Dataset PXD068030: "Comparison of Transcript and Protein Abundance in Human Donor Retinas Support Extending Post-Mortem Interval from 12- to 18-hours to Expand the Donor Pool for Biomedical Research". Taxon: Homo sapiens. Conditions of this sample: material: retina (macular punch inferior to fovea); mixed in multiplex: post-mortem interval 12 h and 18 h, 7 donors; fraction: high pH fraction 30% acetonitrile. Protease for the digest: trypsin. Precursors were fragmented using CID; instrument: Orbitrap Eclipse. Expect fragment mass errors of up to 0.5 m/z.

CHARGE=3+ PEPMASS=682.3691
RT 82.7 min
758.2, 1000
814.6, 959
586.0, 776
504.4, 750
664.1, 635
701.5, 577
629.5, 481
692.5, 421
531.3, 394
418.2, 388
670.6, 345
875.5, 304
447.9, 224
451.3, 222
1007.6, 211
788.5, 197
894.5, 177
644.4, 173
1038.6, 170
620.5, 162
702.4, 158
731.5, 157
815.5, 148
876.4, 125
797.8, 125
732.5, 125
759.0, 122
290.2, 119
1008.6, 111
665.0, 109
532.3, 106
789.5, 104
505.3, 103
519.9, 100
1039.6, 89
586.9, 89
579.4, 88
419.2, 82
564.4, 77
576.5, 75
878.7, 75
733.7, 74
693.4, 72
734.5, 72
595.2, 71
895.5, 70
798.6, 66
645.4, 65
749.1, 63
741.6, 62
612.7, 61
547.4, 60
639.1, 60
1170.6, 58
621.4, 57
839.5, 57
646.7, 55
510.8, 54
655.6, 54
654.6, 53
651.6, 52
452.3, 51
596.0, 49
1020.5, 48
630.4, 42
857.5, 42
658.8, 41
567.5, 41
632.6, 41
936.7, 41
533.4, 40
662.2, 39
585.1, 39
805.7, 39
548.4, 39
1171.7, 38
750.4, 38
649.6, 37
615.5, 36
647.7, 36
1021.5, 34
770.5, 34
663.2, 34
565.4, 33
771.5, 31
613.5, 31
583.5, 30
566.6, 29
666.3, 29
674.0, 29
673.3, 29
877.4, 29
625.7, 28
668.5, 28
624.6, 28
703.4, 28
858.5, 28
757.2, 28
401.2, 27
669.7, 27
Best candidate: (tmtpro)-SLPEYLYSSGLLQDR
Assignment confidence: high, 99%
Next best: nothing close
Monoisotopic mass: 2044.0802 Da
Matched intensity: 70%
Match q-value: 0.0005
Source protein: Acyl-coenzyme A thioesterase MBLAC2 (MBLAC2, Q68D91)
Precursor neutral mass: 2044.085 Da
Labelled peaks: b11(2+) (758.2), b12(2+) (814.6), b7(2+) (586.0), b6(2+) (504.4), b9-18(2+) (664.1), y6 (701.5), b8(2+) (629.5), b10-18(2+) (692.5), y4 (531.3), y3 (418.2), y8 (875.5), b5(2+) (447.9), b6 (1007.6), y7 (788.5), b5 (894.5), y5 (644.4), y9 (1038.6), b8-18(2+) (620.5), y6+i (702.4), b4 (731.5), y8+i (876.4), y2 (290.2), b6+i (1008.6), y4+i (532.3), y7+i (789.5), y9(2+) (519.9), y9+i (1039.6), y3+i (419.2), b5+i (895.5), y5+i (645.4), b7 (1170.6), b7+i (1171.7), y3-17 (401.2)